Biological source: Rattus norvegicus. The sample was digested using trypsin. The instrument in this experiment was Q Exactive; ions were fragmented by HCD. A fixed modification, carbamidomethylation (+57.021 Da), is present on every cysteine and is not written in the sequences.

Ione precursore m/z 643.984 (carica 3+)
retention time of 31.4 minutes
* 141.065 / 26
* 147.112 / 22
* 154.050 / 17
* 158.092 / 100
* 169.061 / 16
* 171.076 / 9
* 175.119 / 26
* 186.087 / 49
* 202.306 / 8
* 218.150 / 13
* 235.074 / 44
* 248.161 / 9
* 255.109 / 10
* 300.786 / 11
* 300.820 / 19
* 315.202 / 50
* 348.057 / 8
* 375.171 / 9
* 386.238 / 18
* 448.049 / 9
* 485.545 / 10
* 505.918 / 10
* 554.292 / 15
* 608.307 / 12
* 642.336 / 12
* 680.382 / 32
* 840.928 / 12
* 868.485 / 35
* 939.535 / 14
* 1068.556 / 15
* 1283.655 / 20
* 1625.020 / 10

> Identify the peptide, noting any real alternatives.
{"NASM(ox)VQSQEAPKQEAPAK": "99%"}

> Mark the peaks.
y(1) 147.112; a(2) 158.092; b(2)-NH3 169.061; b(2) 186.087; y(2) 218.150; SM(ox) internal 235.074; b(3)-H2O 255.109; y(3) 315.202; M(ox)VQ internal 375.171; y(4) 386.238; PKQEA internal 554.292; y(12)++ 642.336; y(8) 868.485; y(9) 939.535; y(10) 1068.556; y(12) 1283.655